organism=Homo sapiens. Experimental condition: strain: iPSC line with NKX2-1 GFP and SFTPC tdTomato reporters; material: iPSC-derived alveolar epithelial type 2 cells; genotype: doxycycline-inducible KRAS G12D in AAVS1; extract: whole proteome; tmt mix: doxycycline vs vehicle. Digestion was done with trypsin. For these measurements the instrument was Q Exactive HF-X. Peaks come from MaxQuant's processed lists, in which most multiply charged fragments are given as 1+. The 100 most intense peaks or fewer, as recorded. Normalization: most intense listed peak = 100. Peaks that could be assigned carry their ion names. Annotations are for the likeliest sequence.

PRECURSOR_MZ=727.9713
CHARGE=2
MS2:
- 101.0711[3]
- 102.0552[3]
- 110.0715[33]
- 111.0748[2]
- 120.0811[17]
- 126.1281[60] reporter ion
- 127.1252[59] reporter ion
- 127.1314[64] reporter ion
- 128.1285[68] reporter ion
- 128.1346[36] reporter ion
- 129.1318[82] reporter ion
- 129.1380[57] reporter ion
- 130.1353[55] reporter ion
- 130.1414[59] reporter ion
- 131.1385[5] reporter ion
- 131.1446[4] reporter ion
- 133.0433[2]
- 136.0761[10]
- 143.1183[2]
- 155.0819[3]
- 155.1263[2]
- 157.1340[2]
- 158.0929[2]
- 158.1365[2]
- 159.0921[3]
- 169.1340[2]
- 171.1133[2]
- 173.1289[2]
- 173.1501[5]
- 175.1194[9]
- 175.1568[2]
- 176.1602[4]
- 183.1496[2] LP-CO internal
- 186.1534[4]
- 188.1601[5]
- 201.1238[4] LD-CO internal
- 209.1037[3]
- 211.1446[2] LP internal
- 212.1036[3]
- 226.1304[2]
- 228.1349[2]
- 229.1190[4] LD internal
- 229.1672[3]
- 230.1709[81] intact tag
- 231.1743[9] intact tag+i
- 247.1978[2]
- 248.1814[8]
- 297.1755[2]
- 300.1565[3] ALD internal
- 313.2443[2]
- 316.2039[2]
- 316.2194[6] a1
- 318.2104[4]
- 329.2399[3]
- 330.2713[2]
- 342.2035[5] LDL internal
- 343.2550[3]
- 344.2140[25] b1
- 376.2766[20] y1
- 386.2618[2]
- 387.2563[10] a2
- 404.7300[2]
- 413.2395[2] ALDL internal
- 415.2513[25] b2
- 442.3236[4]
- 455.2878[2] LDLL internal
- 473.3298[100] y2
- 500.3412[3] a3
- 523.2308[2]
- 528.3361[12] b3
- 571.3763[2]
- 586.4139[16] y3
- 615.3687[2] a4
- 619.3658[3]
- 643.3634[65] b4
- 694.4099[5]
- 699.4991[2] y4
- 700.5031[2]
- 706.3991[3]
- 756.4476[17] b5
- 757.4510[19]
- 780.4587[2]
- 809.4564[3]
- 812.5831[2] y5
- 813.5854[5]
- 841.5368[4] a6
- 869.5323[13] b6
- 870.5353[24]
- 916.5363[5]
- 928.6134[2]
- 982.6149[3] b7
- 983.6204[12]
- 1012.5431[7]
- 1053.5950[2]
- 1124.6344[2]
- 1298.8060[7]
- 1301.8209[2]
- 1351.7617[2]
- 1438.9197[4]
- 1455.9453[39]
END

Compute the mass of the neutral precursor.
Taking the proton mass 1.00728 off the m/z and then multiplying by 2 gives 1453.928 Da.

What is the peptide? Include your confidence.
#1 (tmt)-NALDLLLPK(tmt), probability 99%

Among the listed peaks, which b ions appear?
b1, b2, b3, b4, b5, b6 and b7.